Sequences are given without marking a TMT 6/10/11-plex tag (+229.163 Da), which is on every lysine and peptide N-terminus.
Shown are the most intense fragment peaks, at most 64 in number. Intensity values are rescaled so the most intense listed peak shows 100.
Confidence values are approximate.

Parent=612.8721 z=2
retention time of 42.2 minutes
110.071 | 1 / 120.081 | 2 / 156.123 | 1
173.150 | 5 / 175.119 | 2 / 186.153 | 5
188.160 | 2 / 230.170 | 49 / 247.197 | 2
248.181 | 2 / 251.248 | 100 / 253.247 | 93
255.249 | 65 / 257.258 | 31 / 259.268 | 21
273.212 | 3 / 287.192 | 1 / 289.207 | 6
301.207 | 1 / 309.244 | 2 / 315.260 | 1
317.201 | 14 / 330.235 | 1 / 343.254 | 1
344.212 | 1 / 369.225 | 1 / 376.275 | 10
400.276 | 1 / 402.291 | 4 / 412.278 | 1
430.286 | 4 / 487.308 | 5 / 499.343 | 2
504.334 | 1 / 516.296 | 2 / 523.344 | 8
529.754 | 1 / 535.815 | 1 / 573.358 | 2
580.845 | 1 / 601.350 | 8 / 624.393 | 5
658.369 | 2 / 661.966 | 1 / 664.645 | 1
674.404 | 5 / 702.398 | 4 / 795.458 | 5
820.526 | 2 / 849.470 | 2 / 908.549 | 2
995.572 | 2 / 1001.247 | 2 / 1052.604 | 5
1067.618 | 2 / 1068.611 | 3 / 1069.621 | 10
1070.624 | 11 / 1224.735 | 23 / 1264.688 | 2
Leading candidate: SLGNTFK [90%]
Modifications: only the fixed ones
Share of listed intensity explained: 28%
Cleavages seen: 6 of 6
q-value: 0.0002
Order not fixed by the main ion series: none
Assigned peaks:
* 120.081 = immonium F
* 230.170 = cleaved tag
* 289.207 = a1
* 317.201 = b1
* 376.275 = y1
* 402.291 = a2
* 412.278 = b2-H2O
* 430.286 = b2
* 487.308 = b3
* 523.344 = y2
* 573.358 = a4
* 601.350 = b4
* 624.393 = y3
* 674.404 = a5
* 702.398 = b5
* 795.458 = y5
* 849.470 = b6
* 908.549 = y6
* 1224.735 = precursor

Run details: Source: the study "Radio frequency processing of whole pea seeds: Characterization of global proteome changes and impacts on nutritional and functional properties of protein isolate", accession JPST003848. Material from Lathyrus oleraceus subsp. oleraceus was analysed. Sample conditions: material: seed protein isolate. The peptides result from digestion with trypsin. Instrument of acquisition: Q Exactive.